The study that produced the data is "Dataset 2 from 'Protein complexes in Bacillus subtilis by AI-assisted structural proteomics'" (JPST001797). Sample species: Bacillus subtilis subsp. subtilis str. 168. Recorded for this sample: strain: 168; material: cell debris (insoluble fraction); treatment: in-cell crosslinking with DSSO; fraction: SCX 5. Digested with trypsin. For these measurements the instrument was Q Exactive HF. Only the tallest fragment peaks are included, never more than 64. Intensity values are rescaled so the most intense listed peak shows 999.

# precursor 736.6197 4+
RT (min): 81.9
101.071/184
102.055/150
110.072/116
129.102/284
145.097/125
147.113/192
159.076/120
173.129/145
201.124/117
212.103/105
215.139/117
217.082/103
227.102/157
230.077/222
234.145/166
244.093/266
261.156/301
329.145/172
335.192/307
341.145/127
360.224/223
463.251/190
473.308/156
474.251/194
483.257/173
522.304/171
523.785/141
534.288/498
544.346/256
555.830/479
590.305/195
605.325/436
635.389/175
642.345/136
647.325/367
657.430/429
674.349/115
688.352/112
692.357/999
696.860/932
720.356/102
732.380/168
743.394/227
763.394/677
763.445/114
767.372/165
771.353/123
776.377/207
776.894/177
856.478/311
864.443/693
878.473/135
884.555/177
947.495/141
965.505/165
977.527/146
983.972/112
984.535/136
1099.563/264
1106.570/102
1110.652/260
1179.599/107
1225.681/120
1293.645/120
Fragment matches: {"y1 +K": 147.113, "y2 +S": 234.145, "y3 +T": 335.192, "y4 +Q": 463.251, "y5 +A": 534.288, "y6 +A": 605.325, "y7 +S": 692.357, "y8 +A": 763.394, "y9 +T": 864.443, "y10 +L": 977.527, "y11 +E": 1106.570, "y16²⁺": 776.377, "b2 +SL": 201.124, "b5 +IHA": 522.304, "b6 +I": 635.389, "b7 +Q": 763.445, "b8 +D": 878.473, "b9 +S": 965.505, "b9²⁺": 483.257, "b11 +VD": 1179.599, "b11²⁺": 590.305, "b12 +N": 1293.645, "b12²⁺": 647.325, "b13²⁺ +V": 696.860, "b14²⁺ +A": 732.380, "b19²⁺": 983.972, "y1-H2O": 129.102, "y7-H2O": 674.349, "y16-H2O²⁺": 767.372, "b9-H2O": 947.495, "b9-H2O²⁺": 474.251, "b10-H2O²⁺": 523.785, "b13-NH3²⁺": 688.352, "a2": 173.129, "int. AS": 159.076, "int. LT": 215.139, "int. SE": 217.082, "int. DN": 230.077, "int. QD": 244.093, "int. VDN": 329.145, "immonium Q": 101.071, "immonium E": 102.055, "immonium H": 110.072}
Hits:
  SLIHAIQDSVDNVAASSEELTASAAQTSK (0.99)
Mods: none; Precursor error: +1.0 ppm; Backbone bonds with an ion: 21 of 28; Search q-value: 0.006; From protein: Methyl-accepting chemotaxis protein McpA (mcpA, P39214); Location: 352-380; Protein's organism: Bacillus subtilis; Residues the ladder does not order: S1-L2, I3-A5, V10-D11, A15-E18